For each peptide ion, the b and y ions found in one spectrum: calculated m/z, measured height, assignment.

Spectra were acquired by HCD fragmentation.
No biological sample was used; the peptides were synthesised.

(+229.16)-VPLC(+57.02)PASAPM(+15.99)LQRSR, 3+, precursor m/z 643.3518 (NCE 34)
175.119: 143 y1
262.151: 66 y2
273.659: 22 y4++
329.239: 999 b1
330.201: 44 y5++
418.252: 22 y3
426.291: 33 b2
452.245: 88 y7++
487.764: 22 y8++
539.375: 340 b3
546.311: 22 y4
615.325: 66 y11++
659.395: 22 y5
695.340: 22 y12++
699.406: 461 b4
751.882: 11 y13++
800.408: 340 y14++
806.430: 11 y6
867.496: 22 b6
877.468: 22 b14++
903.483: 33 y7
954.528: 33 b7
1025.565: 44 b8

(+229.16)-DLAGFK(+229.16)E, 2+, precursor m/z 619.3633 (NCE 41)
345.197: 999 b1
458.281: 420 b2
505.318: 270 y2
529.318: 450 b3
545.837: 70 b6++
586.340: 450 b4
652.387: 140 y3
709.408: 380 y4
733.408: 290 b5
780.445: 320 y5
893.529: 340 y6

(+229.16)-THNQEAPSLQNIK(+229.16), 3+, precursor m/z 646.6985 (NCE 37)
234.642: 60 b2++
291.664: 290 b3++
331.218: 100 b1
355.693: 689 b4++
366.234: 20 y4++
376.276: 999 y1
420.214: 929 b5++
455.733: 829 b6++
468.277: 350 b2
489.360: 430 y2
504.259: 70 b7++
514.819: 110 y7++
547.775: 100 b8++
550.337: 20 y8++
582.320: 320 b3
603.403: 719 y3
614.859: 70 y9++
668.346: 30 b10++
710.378: 190 b4
731.461: 460 y4
839.421: 619 b5
844.545: 140 y5
910.458: 629 b6
931.577: 170 y6
1028.630: 330 y7
1094.543: 60 b8
1099.667: 40 y8
1207.627: 30 b9

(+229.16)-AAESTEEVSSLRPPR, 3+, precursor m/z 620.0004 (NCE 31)
175.119: 259 y1
301.207: 74 b1
363.224: 37 y6++
369.224: 592 y3
372.244: 37 b2
456.275: 999 y8++
501.287: 185 b3
520.796: 481 y9++
588.319: 74 b4
679.357: 444 y12++
689.367: 222 b5
745.388: 999 b12++
779.397: 518 y14++
812.474: 148 y7
818.409: 444 b6
842.441: 259 b14++
947.452: 851 b7

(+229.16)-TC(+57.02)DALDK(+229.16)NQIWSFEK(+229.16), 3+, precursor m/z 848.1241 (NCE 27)
331.218: 59 b1
376.276: 294 y1
505.318: 59 y2
606.275: 353 b3
631.844: 118 b7++
652.387: 118 y3
688.866: 118 b8++
739.419: 294 y4
752.895: 470 b9++
809.437: 646 b10++
819.474: 999 y9++
876.988: 118 y10++
902.477: 294 b11++
905.424: 353 b6
925.498: 353 y5
945.993: 118 b12++
969.048: 470 y12++
1019.527: 59 b13++
1038.582: 118 y6
1084.048: 59 b14++
1106.577: 59 y14++

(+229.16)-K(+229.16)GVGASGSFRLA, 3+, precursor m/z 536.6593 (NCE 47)
203.139: 170 y2
294.218: 330 b1++
322.728: 400 b2++
359.240: 180 y3
372.263: 270 b3++
400.773: 539 b4++
436.292: 579 b5++
479.808: 669 b6++
506.309: 130 y4
508.319: 999 b7++
551.835: 629 b8++
587.428: 170 b1
593.341: 60 y5
625.369: 120 b9++
650.362: 160 y6
737.394: 180 y7
743.518: 60 b3
808.431: 80 y8
865.453: 280 y9
871.577: 50 b5
964.521: 80 y10
1021.543: 230 y11

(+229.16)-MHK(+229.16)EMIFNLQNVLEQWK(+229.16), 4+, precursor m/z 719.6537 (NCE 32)
281.681: 30 y2++
328.862: 30 b4+++
345.710: 30 y3++
361.211: 40 b1
372.542: 60 b5+++
376.276: 809 y1
410.232: 100 y4++
428.267: 30 b3++
459.259: 40 b7+++
492.789: 80 b4++
497.273: 290 b8+++
498.270: 30 b2
534.968: 220 b9+++
558.309: 260 b5++
562.355: 749 y2
577.654: 110 b10+++
614.851: 440 b6++
615.669: 200 b11+++
648.692: 220 b12+++
688.385: 340 b7++
690.414: 430 y3
745.407: 999 b8++
793.448: 40 y15+++
801.949: 519 b9++
819.456: 460 y4
865.978: 440 b10++
922.999: 749 b11++
932.540: 370 y5
972.534: 230 b12++
1029.076: 40 b13++
1031.609: 40 y6
1115.611: 30 b5
1145.652: 40 y7
1228.695: 50 b6

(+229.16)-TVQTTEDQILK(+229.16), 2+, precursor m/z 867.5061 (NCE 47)
331.218: 999 b1
376.276: 470 y1
430.286: 500 b2
489.360: 260 y2
558.345: 360 b3
602.444: 50 y3
659.393: 110 b4
730.502: 40 y4
760.440: 50 b5
845.529: 20 y5
889.483: 40 b6
1004.510: 170 b7
1132.568: 30 b8

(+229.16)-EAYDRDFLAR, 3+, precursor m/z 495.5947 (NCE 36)
175.119: 869 y1
246.156: 240 y2
359.213: 160 b1
359.240: 180 y3
389.222: 999 y6++
430.250: 589 b2
432.724: 170 b5++
446.735: 40 y7++
490.238: 929 b6++
506.309: 719 y4
528.267: 70 y8++
563.786: 889 y9++
593.313: 320 b3
620.314: 629 b8++
621.336: 509 y5
655.833: 490 b9++
708.340: 639 b4
1126.537: 40 b7

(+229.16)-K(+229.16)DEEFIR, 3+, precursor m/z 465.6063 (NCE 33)
175.119: 859 y1
288.203: 60 y2
294.218: 60 b1++
351.731: 739 b2++
416.252: 230 b3++
435.271: 200 y3
480.774: 909 b4++
554.308: 999 b5++
564.314: 110 y4
610.850: 370 b6++
693.357: 270 y5
808.384: 60 y6
960.540: 20 b4
1107.609: 20 b5

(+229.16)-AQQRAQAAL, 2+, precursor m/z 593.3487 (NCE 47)
132.102: 320 y1
203.139: 190 y2
301.207: 899 b1
357.216: 310 b4++
392.735: 60 b5++
429.266: 999 b2
456.764: 270 b6++
492.283: 50 b7++
557.324: 509 b3
629.373: 100 y6
757.432: 120 y7
784.463: 100 b5
885.490: 90 y8

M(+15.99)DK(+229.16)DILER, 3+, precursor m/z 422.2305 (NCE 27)
175.119: 160 y1
209.126: 20 y3++
263.070: 130 b2
265.668: 20 y4++
304.162: 180 y2
310.667: 220 b3++
323.182: 10 y5++
368.181: 320 b4++
417.246: 999 y3
424.723: 40 b5++
501.811: 370 y6++
530.330: 240 y4
559.324: 330 y7++
620.328: 20 b3
645.357: 310 y5
735.354: 60 b4

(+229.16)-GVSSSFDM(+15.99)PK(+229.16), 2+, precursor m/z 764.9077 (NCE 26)
287.192: 40 b1
376.276: 120 y1
386.260: 130 b2
473.328: 230 y2
560.324: 50 b4
620.364: 579 y3
647.356: 60 b5
735.391: 30 y4
794.425: 50 b6
882.459: 50 y5
909.452: 999 b7
969.491: 50 y6
1056.487: 180 b8
1143.555: 60 y8

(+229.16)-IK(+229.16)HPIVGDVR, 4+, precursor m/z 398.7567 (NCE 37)
175.119: 220 y1
274.187: 999 y2
279.862: 40 b3+++
343.254: 100 b1
350.760: 519 b2++
389.214: 20 y3
419.289: 859 b3++
446.236: 100 y4
545.304: 320 y5
658.388: 90 y6
700.512: 40 b2
755.441: 20 y7